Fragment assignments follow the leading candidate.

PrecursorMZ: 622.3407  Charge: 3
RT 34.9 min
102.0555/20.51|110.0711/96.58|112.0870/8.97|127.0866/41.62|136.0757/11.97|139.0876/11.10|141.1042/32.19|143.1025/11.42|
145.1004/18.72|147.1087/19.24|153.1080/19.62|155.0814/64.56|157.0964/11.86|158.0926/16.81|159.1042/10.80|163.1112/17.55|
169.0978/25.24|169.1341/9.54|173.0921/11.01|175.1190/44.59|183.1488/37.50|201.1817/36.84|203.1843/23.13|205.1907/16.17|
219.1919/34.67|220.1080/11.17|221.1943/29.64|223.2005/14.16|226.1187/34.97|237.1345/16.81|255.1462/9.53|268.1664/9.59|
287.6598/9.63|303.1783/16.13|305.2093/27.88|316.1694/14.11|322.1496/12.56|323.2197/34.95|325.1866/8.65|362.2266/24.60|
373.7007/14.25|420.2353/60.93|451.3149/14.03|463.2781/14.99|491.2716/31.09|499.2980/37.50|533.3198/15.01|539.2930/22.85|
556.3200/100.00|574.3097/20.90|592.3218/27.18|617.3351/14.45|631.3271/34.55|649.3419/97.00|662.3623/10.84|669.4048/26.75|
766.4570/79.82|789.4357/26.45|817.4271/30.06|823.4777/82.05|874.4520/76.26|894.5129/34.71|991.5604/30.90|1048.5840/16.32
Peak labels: 175.1190 y1 +R, 303.1783 y3 +GA, 499.2980 y5 +PV, 556.3200 y6 +G, 669.4048 y7 +I, 766.4570 y8 +P, 823.4777 y9 +G, 894.5129 y10 +A, 991.5604 y11 +P, 1048.5840 y12 +G, 491.2716 b2 +[iTRAQ8plex]-GE, 592.3218 b3 +T, 649.3419 b4 +G, 817.4271 b6 +PA, 874.4520 b7 +G, 158.0926 y1-NH3, 539.2930 y6-NH3, 574.3097 b3-H2O, 631.3271 b4-H2O, 463.2781 a2, 789.4357 a6, 127.0866 int. GP-CO, 155.0814 int. GP, 157.0964 int. VG, 169.0978 int. PA, 226.1187 int. GPA, 268.1664 int. GPI, 325.1866 int. GPIG, 102.0555 imm(E), 112.0870 imm(R-NH3), 305.2093 tag ion
Likeliest peptide: [iTRAQ8plex]-GETGPAGPAGPIGPVGAR
Confidence in the match: near certain, 99%
Also possible: none close
PTMs: an iTRAQ 8-plex tag on the N-terminus | Formula: C74[13C]7H133N24[15N]O25 | Monoisotopic mass: 1864.0110 Da | Share of listed intensity explained: 61% | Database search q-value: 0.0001 | Source protein: Collagen type I alpha 1 chain (COL1A1, A0A452FHU9) | Protein positions: 1066-1083

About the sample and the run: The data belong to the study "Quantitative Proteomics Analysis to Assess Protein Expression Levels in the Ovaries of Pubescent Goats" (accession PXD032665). This sample is of Capra hircus origin. Ovarian proteins extracted, trypsin digested, iTRAQ labelled and pooled; Easy-nLC 1200 C18 nano-LC (60 min gradient) coupled to Orbitrap Exploris 480, nano-ESI positive, data-dependent acquisition with HCD. Sample details: strain: Anhui white goat; material: ovary; itraq mix: prepubertal and pubertal ovaries. Enzyme: trypsin.